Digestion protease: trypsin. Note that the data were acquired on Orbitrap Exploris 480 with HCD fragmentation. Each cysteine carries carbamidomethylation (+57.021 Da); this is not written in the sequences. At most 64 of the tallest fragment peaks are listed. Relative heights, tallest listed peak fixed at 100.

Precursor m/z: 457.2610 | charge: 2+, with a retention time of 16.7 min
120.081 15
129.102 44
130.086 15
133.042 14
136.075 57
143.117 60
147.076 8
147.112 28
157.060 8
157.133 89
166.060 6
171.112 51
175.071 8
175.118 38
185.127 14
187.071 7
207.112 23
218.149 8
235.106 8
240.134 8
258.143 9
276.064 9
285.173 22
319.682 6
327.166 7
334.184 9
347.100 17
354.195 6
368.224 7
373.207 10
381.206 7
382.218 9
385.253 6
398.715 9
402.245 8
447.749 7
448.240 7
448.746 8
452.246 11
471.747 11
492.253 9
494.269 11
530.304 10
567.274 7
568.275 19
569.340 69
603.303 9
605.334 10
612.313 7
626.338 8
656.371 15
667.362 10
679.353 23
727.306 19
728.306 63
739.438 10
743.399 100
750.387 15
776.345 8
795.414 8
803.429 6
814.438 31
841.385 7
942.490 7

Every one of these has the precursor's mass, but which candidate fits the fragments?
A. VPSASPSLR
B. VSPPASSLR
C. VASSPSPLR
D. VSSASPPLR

Choose C, VASSPSPLR.

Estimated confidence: 90%
Assigned peaks:
143.12: a2
171.11: b2
175.12: y1
240.13: b3-H2O
258.14: b3
285.17: y5(2+)
319.68: y6-H2O(2+)
327.17: b4-H2O
368.22: y3-NH3
385.25: y3
398.72: y8-H2O(2+)
448.75: precursor-NH3(2+)
569.34: y5
656.37: y6
743.40: y7
814.44: y8